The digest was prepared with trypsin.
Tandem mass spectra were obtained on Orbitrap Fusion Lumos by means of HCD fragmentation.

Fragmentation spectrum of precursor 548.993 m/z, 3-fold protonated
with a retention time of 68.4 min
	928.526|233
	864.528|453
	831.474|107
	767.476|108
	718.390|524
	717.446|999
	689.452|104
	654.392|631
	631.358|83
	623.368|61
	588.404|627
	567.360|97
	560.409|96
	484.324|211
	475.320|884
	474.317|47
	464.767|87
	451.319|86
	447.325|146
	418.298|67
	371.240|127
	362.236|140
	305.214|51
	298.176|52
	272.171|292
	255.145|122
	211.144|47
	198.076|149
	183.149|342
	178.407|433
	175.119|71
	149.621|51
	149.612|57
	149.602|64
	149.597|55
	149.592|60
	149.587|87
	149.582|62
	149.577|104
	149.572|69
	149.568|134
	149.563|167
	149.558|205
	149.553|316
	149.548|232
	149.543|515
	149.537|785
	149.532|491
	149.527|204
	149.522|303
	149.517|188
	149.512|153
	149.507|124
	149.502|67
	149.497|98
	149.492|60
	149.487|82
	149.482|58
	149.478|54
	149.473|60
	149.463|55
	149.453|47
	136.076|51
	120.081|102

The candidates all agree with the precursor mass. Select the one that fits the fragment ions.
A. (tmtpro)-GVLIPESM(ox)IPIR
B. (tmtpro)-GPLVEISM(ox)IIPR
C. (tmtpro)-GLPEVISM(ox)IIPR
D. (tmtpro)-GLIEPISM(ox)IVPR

D, namely (tmtpro)-GLIEPISM(ox)IVPR. Tally of matched b and y ions: 2 for A, 3 for B, 4 for C and 13 for D.

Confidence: secure, 99%
Marked peaks: {"175.119": "y1", "255.145": "y2-NH3", "272.171": "y2", "298.176": "int. PIS", "305.214": "cleaved tag", "362.236": "b1", "371.240": "y3", "447.325": "a2", "464.767": "y8++", "475.320": "b2", "484.324": "y4", "560.409": "a3", "567.360": "y5-CH4SO", "588.404": "b3", "631.358": "y5", "654.392": "y6-CH4SO", "689.452": "a4", "717.446": "b4", "718.390": "y6", "767.476": "y7-CH4SO", "831.474": "y7", "864.528": "y8-CH4SO", "928.526": "y8"}